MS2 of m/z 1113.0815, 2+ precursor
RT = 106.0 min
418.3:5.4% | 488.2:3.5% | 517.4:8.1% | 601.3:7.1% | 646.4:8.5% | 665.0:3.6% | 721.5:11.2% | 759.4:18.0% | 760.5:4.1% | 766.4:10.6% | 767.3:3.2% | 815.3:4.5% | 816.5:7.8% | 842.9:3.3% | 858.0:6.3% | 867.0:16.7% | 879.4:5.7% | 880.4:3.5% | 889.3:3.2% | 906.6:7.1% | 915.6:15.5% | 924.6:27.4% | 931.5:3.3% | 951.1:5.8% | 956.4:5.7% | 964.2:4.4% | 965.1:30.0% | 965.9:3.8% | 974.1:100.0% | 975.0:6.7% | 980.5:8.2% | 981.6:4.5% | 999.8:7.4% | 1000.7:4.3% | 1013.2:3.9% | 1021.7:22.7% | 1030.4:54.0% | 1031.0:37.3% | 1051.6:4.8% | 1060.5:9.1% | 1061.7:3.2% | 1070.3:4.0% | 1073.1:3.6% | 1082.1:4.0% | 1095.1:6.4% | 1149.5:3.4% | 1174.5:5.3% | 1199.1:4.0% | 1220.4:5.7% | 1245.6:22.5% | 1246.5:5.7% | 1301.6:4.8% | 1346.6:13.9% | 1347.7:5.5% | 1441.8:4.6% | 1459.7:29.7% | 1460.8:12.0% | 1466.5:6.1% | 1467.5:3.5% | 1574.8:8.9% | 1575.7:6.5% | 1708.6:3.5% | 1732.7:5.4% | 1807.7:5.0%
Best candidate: [+304.2071]-IVEIGDENATLDGTDVLF
ID confidence: very high
Monoisotopic mass: 2224.1435 Da
Share of listed intensity explained: 36%
Cleavages seen: 13 of 17
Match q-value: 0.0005
Protein's organism: Homo sapiens
Order not fixed by the main ion series: G13-T14, D15-F18
What each peak is:
- y7, 766.4
- y8, 879.4
- y9, 980.5
- y10, 1051.6
- y14, 1466.5
- y16, 1708.6
- y17, 1807.7
- b1, 418.3
- b2, 517.4
- b3, 646.4
- b4, 759.4
- b5, 816.5
- b6, 931.5
- b7, 1060.5
- b8, 1174.5
- b9, 1245.6
- b10, 1346.6
- b11, 1459.7
- b12, 1574.8
- b14, 1732.7
- b11-H2O, 1441.8
- b4+i, 760.5
- y7+i, 767.3
- y8+i, 880.4
- y9+i, 981.6
- b7+i, 1061.7
- b9+i, 1246.5
- b10+i, 1347.7
- b11+i, 1460.8
- y14+i, 1467.5
- b12+i, 1575.7

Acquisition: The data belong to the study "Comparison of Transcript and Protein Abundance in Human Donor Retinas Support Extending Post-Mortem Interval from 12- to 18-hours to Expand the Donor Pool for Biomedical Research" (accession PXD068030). Species: Homo sapiens. The study tested whether extending the post-mortem interval from 12 to 18 hours changes transcript and protein abundance in human donor retinas. Paired eyes from 7 donors were used: the right eye retina was preserved at 12 hours and the left eye at 18 hours. Proteins were measured by TMTpro 16-plex quantitative proteomics, with all samples in one multiplex split into high-pH fractions. Experimental condition: material: retina (macular punch inferior to fovea); mixed in multiplex: post-mortem interval 12 h and 18 h, 7 donors; fraction: high pH fraction 21% acetonitrile. Peptides were generated by digestion with trypsin. Instrument: Orbitrap Eclipse; fragmentation: CID. Fragment m/z values are accurate only to about 0.5.